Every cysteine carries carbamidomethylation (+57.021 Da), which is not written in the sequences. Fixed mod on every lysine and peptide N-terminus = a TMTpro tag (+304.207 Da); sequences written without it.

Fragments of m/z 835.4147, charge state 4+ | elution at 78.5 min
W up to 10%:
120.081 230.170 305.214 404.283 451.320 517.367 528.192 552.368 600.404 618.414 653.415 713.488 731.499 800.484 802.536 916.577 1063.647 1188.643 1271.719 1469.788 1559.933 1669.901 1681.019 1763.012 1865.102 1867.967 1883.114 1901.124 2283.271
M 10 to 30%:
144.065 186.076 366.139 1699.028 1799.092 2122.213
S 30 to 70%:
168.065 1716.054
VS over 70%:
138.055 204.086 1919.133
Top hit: VLTLAN(HexNAc4Hex5)FTTK (prob. 90%)
Modified residues: an N-glycan of composition HexNAc4Hex5 on N6
Theoretical neutral mass: 3337.6295 Da
Mass error: +0.1 ppm
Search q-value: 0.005
Protein's organism: Rattus norvegicus
Neutral mass: 3337.630 Da
What each peak is: 120.081 imm. F, 138.055 HexNAc fragment, 144.065 HexNAc fragment, 168.065 HexNAc-2H2O, 186.076 HexNAc-H2O, 204.086 HexNAc, 305.214 intact tag, 366.139 HexHexNAc, 404.283 b1, 451.320 y1, 517.367 b2, 528.192 Hex2HexNAc, 552.368 y2, 600.404 b3-H2O, 618.414 b3, 653.415 y3, 713.488 b4-H2O, 731.499 b4, 800.484 y4, 802.536 b5, 916.577 b6, 1063.647 b7, 1716.054 Y0, 1919.133 Y1, 2122.213 Y2

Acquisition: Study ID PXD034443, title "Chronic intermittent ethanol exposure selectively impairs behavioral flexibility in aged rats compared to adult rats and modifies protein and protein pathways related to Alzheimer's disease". The sample was taken from Rattus norvegicus. The sample: material: hippocampus; time: young adult (8 weeks old at start); tmt mix: ethanol gavage and water gavage rats; fraction: 19. Proteins were proteolysed with trypsin. The experiment used Q Exactive HF as its mass spectrometer.